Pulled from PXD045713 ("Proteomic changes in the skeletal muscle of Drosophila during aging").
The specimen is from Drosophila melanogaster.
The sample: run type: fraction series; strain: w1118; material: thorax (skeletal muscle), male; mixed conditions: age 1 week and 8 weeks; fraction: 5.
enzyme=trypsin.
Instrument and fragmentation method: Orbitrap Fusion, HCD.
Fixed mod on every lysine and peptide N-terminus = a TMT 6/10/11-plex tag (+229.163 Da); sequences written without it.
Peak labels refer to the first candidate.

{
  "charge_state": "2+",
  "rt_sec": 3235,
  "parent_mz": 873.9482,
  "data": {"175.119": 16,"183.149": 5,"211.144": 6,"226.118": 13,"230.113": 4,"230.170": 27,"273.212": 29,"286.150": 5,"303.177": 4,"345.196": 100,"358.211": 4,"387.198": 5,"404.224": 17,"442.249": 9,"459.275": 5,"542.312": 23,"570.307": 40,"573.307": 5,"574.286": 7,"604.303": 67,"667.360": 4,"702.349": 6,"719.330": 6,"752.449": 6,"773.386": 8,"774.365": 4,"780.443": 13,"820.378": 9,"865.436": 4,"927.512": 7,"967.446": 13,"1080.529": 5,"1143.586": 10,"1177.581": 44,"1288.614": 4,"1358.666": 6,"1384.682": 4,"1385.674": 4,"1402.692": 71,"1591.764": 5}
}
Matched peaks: [(175.119, "y1"), (183.149, "internal PL-CO"), (211.144, "internal PL"), (226.118, "internal PQ"), (230.113, "internal TQ"), (230.170, "whole tag"), (286.150, "y2-NH3"), (303.177, "y2"), (345.196, "b1"), (358.211, "internal PLF"), (387.198, "y3-NH3"), (404.224, "y3"), (442.249, "b2"), (542.312, "a3"), (570.307, "b3"), (574.286, "internal PLFTD"), (604.303, "y5"), (667.360, "b4"), (719.330, "y6"), (752.449, "a5"), (780.443, "b5"), (820.378, "y7"), (865.436, "parent-NH3^2"), (927.512, "b6"), (967.446, "y8"), (1080.529, "y9"), (1143.586, "b8"), (1177.581, "y10"), (1288.614, "y11-NH3"), (1384.682, "y12-H2O"), (1385.674, "y12-NH3"), (1402.692, "y12")]
Ranked matches:
1) DPQPLFTDAETQR (prob. 99%)
PTMs: only the fixed ones
Molecular formula: C73[13C]4H120N19[15N]O26
Calculated monoisotopic mass: 1745.8787 Da
Precursor mass error: +1.8 ppm
Intensity explained: 89%
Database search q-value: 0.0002
Species: Drosophila melanogaster
Neutral mass: 1745.882 Da
Order taken from the database: A9-E10